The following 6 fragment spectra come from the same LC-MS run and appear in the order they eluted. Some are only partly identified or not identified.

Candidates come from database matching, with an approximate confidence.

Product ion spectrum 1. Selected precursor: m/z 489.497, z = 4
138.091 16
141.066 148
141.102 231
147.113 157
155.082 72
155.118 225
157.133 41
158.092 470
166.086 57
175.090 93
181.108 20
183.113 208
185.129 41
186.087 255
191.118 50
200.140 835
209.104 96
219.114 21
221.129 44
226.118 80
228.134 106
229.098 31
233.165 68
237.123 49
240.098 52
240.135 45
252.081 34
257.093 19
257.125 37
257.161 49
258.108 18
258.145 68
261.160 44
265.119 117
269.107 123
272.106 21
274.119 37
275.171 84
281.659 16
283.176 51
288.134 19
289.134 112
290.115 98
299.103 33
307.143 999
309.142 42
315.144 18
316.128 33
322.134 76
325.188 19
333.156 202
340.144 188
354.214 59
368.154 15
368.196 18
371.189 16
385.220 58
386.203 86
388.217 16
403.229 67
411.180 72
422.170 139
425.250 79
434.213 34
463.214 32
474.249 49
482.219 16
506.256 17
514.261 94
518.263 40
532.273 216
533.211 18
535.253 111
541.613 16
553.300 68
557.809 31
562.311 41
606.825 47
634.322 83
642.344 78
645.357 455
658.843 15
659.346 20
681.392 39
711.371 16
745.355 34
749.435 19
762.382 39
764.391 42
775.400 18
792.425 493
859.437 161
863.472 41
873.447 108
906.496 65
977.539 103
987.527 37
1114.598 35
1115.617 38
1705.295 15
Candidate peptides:
- NIAMH(cam)AAAMKPQVLDC(cam)K [less likely]
- NIAMHAAAM(cam)KPQVLDC(cam)K [less likely]
- (cam)-NIAMHAAAMKPQVLDC(cam)K [less likely]
- NIAM(cam)HAAAMKPQVLDC(cam)K [less likely]
Positional isomers that this scan does not fully resolve.
Peaks accounted for (first sequence): 147.113 is y1; 200.140 is a2; 228.134 is b2; 289.134 is y2-H2O; 290.115 is y2-NH3; 307.143 is y2; 325.188 is internal-PQV; 354.214 is internal-KPQ; 422.170 is y3; 474.249 is b13^3; 535.253 is y4; 553.300 is internal-PQVLD; 634.322 is y5; 745.355 is y6-NH3; 762.382 is y6; 859.437 is y7; 987.527 is y8

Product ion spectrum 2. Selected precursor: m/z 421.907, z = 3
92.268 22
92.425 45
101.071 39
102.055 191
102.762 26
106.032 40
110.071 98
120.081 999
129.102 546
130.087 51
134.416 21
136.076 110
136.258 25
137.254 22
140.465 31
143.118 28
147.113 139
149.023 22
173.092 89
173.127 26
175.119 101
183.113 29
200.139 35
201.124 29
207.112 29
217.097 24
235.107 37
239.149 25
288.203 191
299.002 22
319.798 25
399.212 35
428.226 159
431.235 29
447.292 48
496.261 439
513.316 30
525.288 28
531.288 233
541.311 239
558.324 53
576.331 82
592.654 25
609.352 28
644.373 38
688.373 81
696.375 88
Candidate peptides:
- VRD(cam)LFETAKK [less likely]
- (cam)-VRDLFETAKK [less likely]
Positional isomers that this scan does not fully resolve.
Peaks accounted for (first sequence): 102.055 is Imm-E; 120.081 is b2-NH3^2; 129.102 is y1-H2O; 130.087 is y1-NH3; 147.113 is y1; 173.092 is internal-TA; 200.139 is internal-AK; 239.149 is b2-NH3; 428.226 is b3; 447.292 is y4; 496.261 is y8-NH3^2; 513.316 is a4; 541.311 is b4; 558.324 is y5-H2O; 576.331 is y5; 688.373 is b5

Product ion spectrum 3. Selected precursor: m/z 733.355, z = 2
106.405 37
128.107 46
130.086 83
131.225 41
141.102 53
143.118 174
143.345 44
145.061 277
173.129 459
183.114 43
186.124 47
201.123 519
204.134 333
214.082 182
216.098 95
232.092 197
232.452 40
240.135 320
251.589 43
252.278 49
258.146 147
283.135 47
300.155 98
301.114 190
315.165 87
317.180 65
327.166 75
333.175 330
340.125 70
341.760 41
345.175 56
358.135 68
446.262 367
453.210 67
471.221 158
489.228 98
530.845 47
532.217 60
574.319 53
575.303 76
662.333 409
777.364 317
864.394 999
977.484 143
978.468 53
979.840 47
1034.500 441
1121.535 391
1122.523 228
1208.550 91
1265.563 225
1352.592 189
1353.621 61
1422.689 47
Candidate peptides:
- ISGSSGLSDSEIEK(cam) [more likely than not]
- ISGSSGLSDSEIE(cam)K [less likely]
Positional isomers that this scan does not fully resolve.
Peaks accounted for (first sequence): 145.061 is internal-SG; 173.129 is a2; 183.114 is b2-H2O; 186.124 is y1-H2O; 201.123 is b2; 204.134 is y1; 214.082 is internal-SGS-H2O; 232.092 is internal-SGS; 240.135 is b3-H2O; 258.146 is b3; 315.165 is y2-H2O; 317.180 is a4; 327.166 is b4-H2O; 333.175 is y2; 345.175 is b4; 446.262 is y3; 471.221 is b6-H2O; 489.228 is b6; 575.303 is y4; 662.333 is y5; 777.364 is y6; 864.394 is y7; 977.484 is y8; 1034.500 is y9; 1121.535 is y10; 1208.550 is y11; 1265.563 is y12; 1352.592 is y13

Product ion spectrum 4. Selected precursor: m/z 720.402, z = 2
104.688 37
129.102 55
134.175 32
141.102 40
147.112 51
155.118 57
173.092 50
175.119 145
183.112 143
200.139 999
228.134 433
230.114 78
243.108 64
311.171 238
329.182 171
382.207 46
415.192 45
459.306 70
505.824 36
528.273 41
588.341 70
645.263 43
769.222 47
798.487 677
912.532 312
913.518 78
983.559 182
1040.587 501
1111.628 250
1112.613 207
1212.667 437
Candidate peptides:
- NITAGANPIEVK(cam)R [more likely than not]
- NITAGANPIE(cam)VKR [less likely]
Positional isomers that this scan does not fully resolve.
Peaks accounted for (first sequence): 173.092 is internal-TA; 175.119 is y1; 200.139 is a2; 228.134 is b2; 230.114 is internal-TAG; 243.108 is internal-GAN; 311.171 is b3-H2O; 329.182 is b3; 382.207 is b4-H2O; 459.306 is y3; 528.273 is b6; 588.341 is y4; 798.487 is y6; 912.532 is y7; 983.559 is y8; 1040.587 is y9; 1111.628 is y10; 1212.667 is y11

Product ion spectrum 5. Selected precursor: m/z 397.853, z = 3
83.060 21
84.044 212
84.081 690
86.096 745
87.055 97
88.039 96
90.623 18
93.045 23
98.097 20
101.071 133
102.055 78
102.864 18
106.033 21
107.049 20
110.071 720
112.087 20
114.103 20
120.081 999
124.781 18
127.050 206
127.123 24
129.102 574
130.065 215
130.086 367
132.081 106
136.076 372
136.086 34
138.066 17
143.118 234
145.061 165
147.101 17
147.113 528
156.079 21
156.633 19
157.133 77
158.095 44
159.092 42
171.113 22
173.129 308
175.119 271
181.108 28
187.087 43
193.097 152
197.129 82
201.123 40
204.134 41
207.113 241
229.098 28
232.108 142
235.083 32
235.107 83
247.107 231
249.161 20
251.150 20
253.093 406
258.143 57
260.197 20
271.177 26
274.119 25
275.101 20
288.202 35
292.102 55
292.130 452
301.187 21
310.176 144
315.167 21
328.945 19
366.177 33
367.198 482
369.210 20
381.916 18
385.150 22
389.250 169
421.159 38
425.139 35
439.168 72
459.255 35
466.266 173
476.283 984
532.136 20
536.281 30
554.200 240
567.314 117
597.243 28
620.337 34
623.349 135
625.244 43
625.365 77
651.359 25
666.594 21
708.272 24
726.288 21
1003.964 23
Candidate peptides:
- HDWN(deam)ATVGYK [almost certain]
Mods: deamidation on N4; Monoisotopic mass: 1190.5356 Da; Bonds covered: 8 of 9
Peaks accounted for: 84.081 is Imm-K-NH3; 88.039 is Imm-D; 110.071 is Imm-H; 127.050 is b2^2; 129.102 is y1-H2O; 130.086 is y1-NH3; 136.076 is Imm-Y; 147.113 is y1; 159.092 is Imm-W; 235.083 is b2-H2O; 253.093 is b2; 258.143 is internal-TVG; 310.176 is y2; 367.198 is y3; 421.159 is b3-H2O; 439.168 is b3; 466.266 is y4; 554.200 is b4; 567.314 is y5; 620.337 is y6-H2O; 708.272 is b6-H2O; 726.288 is b6

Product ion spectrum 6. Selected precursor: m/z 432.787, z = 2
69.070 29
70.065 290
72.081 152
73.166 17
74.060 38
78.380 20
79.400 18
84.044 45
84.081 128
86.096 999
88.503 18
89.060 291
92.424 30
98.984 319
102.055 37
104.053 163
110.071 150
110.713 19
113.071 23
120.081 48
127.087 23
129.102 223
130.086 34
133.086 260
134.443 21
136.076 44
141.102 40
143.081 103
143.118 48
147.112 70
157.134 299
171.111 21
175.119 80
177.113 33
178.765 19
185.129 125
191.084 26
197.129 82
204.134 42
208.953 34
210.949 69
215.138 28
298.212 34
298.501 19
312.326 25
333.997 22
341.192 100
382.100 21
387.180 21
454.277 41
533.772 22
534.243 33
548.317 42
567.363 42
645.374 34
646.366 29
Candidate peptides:
- ALILLH(cam)K [about even]
- ALLIIH(cam)K [less likely]
Leucine and isoleucine cannot be told apart here.
Peaks accounted for (first sequence): 84.081 is Imm-K-NH3; 86.096 is Imm-L/I; 110.071 is Imm-H; 129.102 is y1-H2O; 130.086 is y1-NH3; 147.112 is y1; 157.134 is a2; 185.129 is b2; 298.212 is b3; 341.192 is y2; 454.277 is y3; 567.363 is y4

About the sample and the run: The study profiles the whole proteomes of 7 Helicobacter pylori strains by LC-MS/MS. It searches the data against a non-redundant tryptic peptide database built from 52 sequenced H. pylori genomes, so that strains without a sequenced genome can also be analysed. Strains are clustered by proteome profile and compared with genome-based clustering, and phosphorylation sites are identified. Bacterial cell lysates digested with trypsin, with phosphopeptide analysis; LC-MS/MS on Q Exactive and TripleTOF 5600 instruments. Recorded for this sample: organism: Helicobacter pylori. The protein sample was treated with trypsin for digestion.